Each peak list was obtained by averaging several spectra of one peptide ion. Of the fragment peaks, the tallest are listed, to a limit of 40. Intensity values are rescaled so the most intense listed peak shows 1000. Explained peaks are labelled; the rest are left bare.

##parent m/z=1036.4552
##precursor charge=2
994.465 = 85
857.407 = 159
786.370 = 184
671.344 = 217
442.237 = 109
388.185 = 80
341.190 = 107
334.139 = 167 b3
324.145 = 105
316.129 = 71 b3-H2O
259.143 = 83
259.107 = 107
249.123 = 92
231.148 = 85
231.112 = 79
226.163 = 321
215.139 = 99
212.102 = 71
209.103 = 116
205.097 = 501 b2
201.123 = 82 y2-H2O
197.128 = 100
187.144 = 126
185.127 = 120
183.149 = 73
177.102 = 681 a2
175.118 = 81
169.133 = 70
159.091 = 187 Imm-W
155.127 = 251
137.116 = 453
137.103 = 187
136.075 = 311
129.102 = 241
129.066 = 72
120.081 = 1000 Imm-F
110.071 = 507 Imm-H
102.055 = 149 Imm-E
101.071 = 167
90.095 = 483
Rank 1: GFEFGVFDWHAN(+0.98)GTATDAK(+0.98)
Confidence: tentative

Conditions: Source organism: Escherichia coli. MS/MS fragmentation: HCD.